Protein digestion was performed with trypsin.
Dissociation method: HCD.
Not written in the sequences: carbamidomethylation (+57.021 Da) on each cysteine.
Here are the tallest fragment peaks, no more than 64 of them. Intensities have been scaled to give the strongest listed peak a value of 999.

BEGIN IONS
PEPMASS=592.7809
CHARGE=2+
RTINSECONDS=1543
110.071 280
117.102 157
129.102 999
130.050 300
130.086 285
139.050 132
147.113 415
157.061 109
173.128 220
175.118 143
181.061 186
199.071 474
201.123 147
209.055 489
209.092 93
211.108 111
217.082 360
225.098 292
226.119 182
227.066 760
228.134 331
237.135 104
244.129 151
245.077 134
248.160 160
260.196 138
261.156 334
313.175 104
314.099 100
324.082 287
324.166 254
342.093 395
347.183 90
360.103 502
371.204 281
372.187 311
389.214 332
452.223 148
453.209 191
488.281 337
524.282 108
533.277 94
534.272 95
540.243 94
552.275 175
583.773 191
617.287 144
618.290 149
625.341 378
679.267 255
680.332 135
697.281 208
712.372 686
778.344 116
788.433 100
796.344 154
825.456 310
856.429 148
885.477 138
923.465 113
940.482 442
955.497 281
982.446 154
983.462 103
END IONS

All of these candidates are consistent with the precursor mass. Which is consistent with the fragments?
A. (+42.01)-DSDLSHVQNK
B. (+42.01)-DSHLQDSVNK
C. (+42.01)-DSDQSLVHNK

Best fit: A

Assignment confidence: 0.99
Ion assignments:
H immonium 110.071
y1-H2O 129.102
a1 130.050
y1-NH3 130.086
y1 147.113
internal-LS-CO 173.128
internal-LS 201.123
a2 217.082
internal-SH 225.098
b2-H2O 227.066
internal-VQ 228.134
internal-HV 237.135
y2-NH3 244.129
b2 245.077
y2 261.156
y5^2 313.175
internal-SHV 324.166
b3-H2O 342.093
b3 360.103
y3-H2O 371.204
y3-NH3 372.187
y3 389.214
internal-SHVQ 452.223
internal-DLSH 453.209
y4 488.281
parent-H2O^2 583.773
y5 625.341
b6-H2O 679.267
b6 697.281
y6 712.372
b7 796.344
y7 825.456
y8-NH3 923.465
y8 940.482